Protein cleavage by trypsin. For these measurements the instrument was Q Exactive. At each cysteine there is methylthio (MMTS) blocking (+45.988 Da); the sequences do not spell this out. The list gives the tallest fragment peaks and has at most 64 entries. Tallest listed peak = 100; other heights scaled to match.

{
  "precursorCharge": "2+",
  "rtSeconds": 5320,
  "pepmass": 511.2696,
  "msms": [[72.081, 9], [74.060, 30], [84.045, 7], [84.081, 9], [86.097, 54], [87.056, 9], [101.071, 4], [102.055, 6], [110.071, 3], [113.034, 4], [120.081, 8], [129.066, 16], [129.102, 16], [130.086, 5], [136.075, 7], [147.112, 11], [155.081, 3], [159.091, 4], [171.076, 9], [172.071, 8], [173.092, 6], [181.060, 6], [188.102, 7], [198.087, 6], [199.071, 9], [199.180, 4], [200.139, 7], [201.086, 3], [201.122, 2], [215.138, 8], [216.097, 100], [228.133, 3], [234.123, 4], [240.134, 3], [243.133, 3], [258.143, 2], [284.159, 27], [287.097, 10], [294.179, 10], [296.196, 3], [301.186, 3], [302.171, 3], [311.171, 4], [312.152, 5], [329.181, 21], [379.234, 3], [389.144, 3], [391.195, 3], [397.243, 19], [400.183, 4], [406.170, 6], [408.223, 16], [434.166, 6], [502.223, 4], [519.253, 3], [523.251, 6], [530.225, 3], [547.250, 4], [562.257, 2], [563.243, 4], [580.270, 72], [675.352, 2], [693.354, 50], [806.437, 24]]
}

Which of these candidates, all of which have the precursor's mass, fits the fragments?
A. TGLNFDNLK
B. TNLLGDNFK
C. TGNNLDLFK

TNLLGDNFK, option B.

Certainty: secure
Peaks accounted for: a1 74.060, Imm-K-NH3 84.081, Imm-L/I 86.097, Imm-N 87.056, Imm-F 120.081, y1-H2O 129.102, y1-NH3 130.086, y1 147.112, a2 188.102, b2-H2O 198.087, b2-NH3 199.071, NL-CO internal 200.139, b2 216.097, NL internal 228.133, GDN internal 287.097, y2 294.179, a3 301.186, b3-H2O 311.171, b3-NH3 312.152, b3 329.181, y3-NH3 391.195, LGDN internal 400.183, y3 408.223, GDNF internal 434.166, y4 523.251, y5-H2O 562.257, y5-NH3 563.243, y5 580.270, y6 693.354, y7 806.437